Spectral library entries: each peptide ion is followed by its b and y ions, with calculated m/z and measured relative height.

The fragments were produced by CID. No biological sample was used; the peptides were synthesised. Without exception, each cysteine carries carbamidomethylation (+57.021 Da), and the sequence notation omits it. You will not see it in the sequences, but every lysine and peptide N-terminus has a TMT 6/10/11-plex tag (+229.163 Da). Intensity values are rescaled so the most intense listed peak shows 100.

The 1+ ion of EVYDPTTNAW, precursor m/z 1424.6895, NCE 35
458.281 5 b2+
621.345 9 b3+
689.325 4 y6+
736.371 100 b4+
833.424 1 b5+
934.472 5 b6+
1035.520 5 b7+
1149.562 18 b8+
1220.600 38 b9+

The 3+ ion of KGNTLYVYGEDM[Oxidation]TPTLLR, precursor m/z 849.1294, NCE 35
430.274 17 b4++
486.816 57 b5++
546.274 3 y9++
568.347 90 b6++
587.428 3 b1+
599.388 23 y5+
617.882 100 b7++
656.316 13 y11++
699.413 43 b8++
700.435 37 y6+
705.850 7 y12++
727.924 30 b9++
787.382 3 y13++
792.445 37 b10++
923.477 10 b12++
962.498 13 y8+
972.624 7 b5+
974.000 17 b13++
1073.051 3 b15++
1091.540 7 y9+
1129.593 3 b16++
1135.688 13 b6+
1148.562 33 y10+
1186.135 10 b17++
1234.756 10 b7+
1311.625 23 y11+
1410.693 10 y12+
1573.757 7 y13+

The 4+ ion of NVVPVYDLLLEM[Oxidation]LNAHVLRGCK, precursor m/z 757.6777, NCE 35
344.213 4 b1+
375.218 4 y4++
376.276 18 y1+
390.564 3 y8+++
431.760 8 y5++
443.282 8 b2+
466.273 3 y10+++
481.294 12 y6++
515.285 6 y11+++
536.306 3 y2+
542.350 68 b3+
549.824 23 y7++
558.299 8 y12+++
585.342 17 y8++
593.328 8 y3+
595.994 14 y13+++
633.688 8 y14+++
639.403 6 b4+
642.364 55 y9++
671.383 12 y15+++
698.906 35 y10++
709.725 16 y16+++
738.471 49 b5+
749.429 5 y4+
764.080 3 y17+++
772.424 32 y11++
797.103 9 y18+++
812.461 13 b19+++
829.454 10 y19+++
831.468 5 b20+++
836.945 100 y12++
862.513 13 y5+
884.812 13 b21+++
893.487 78 y13++
895.499 5 y21+++
901.534 9 b6+
950.029 16 y14++
961.581 1 y6+
1006.571 5 y15++
1016.561 48 b7+
1034.061 3 b16++
1064.084 5 y16++
1083.595 6 b17++
1129.646 13 b8+
1140.137 3 b18++
1145.616 3 y17++
1242.729 12 b9+
1243.677 10 y19++
1355.814 4 b10+
1484.856 3 b11+

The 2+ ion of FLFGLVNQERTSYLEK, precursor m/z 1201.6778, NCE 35
376.276 48 y1+
377.239 43 b1+
490.323 54 b2+
505.318 27 y2+
618.402 25 y3+
627.848 2 y8++
637.391 36 b3+
691.878 2 y9++
694.413 49 b4+
717.409 2 b10++
748.899 8 y10++
767.933 5 b11++
781.466 21 y4+
798.433 3 y11++
807.497 59 b5+
811.449 7 b12++
854.975 8 y12++
868.498 21 y5+
892.980 13 b13++
906.565 46 b6+
949.522 21 b14++
957.020 21 y14++
969.545 32 y6+
1013.562 36 y15++
1020.608 23 b7+
1125.646 100 y7+
1148.667 70 b8+
1254.689 11 y8+
1277.709 35 b9+
1382.748 11 y9+
1433.810 12 b10+
1496.791 41 y10+
1534.858 4 b11+
1595.859 29 y11+
1621.890 7 b12+
1708.943 8 y12+
1765.965 27 y13+
1784.953 8 b13+
1898.037 21 b14+
1913.033 12 y14+

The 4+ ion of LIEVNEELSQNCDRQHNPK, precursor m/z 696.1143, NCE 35
294.189 1 y3++
336.868 3 y6+++
343.254 4 b1+
362.719 3 y4++
376.276 15 y1+
456.338 6 b2+
466.568 1 y9+++
473.328 54 y2+
504.799 21 y6++
509.255 4 y10+++
538.265 6 y11+++
562.312 10 y7++
575.960 7 y12+++
585.381 13 b3+
587.371 12 y3+
618.974 9 y13+++
642.327 33 y8++
661.988 27 y14+++
684.449 45 b4+
700.003 3 y15+++
724.430 3 y4+
732.362 27 b16+++
733.025 7 y16+++
763.378 10 y10++
770.376 100 b17+++
798.492 19 b5+
802.727 9 b18+++
806.894 43 y11++
813.734 6 y18+++
863.436 19 y12++
927.535 12 b6+
965.481 18 b14++
992.479 3 y14++
1029.510 10 b15++
1056.578 12 b7+
1098.039 3 b16++
1169.661 4 b8+
1256.694 1 b9+

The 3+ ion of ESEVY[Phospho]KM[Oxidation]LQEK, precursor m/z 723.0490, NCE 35
359.213 26 b1+
376.276 53 y1+
446.245 13 b2+
447.252 3 y5++
505.318 23 y2+
575.287 26 b3+
625.881 7 y6++
633.377 32 y3+
637.825 35 b6++
674.356 29 b4+
711.343 100 b7++
746.461 26 y4+
747.396 21 y7++
767.885 28 b8++
796.930 23 y8++
831.914 29 b9++
861.451 3 y9++
893.496 3 y5+
896.436 51 b10++
904.967 35 y10++
917.385 9 b5+

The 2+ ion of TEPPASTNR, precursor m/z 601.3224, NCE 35
175.119 3 y1+
331.218 13 b1+
371.696 2 y7++
390.210 1 y3+
460.260 82 b2+
477.242 3 y4+
548.279 8 y5+
557.313 4 b3+
645.331 4 y6+
725.403 22 b5+
742.384 100 y7+
812.435 6 b6+
871.427 10 y8+
913.483 4 b7+
1027.526 9 b8+